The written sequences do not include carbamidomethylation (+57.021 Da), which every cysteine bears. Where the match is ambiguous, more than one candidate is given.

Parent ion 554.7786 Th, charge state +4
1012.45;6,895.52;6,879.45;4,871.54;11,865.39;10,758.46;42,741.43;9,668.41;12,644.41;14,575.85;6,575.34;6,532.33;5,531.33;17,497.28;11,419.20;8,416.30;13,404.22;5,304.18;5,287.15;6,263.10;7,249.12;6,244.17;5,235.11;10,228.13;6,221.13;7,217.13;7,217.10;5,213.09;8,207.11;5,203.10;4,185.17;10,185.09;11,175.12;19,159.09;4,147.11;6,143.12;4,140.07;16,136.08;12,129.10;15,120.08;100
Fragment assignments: 120.08 -> imm. F, 758.46 -> y6, 175.12 -> y1, 531.33 -> y4, 644.41 -> y5, 416.30 -> y3, 871.54 -> y7, 235.11 -> int. FD-CO, 741.43 -> y6-NH3, 419.20 -> int. DFR, 213.09 -> b2-H2O, 221.13 -> int. TF-CO, 263.10 -> int. FD, 228.13 -> int. IN, 249.12 -> int. TF, 304.18 -> int. FR, 203.10 -> a2
Plausible peptides:
1. ETFDFRPGM[Oxidation]M[Oxidation]TINLDLKR (prob. 90%)
PTMs: oxidation on M9 and oxidation on M10; Elemental formula: C96H154N26O30S2; Calculated monoisotopic mass: 2215.0766 Da; Matched intensity: 62%; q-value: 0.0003

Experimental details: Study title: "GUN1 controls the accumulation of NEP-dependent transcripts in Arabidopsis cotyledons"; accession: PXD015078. The sample analysed here came from Arabidopsis thaliana. The sample: strain: Col-0; genotype: wild type; material: seedlings (cotyledons); treatment: none (no lincomycin); time: 6 days after sowing; extract: soluble protein fraction. Proteins were cut into peptides with trypsin. Recorded on Q Exactive.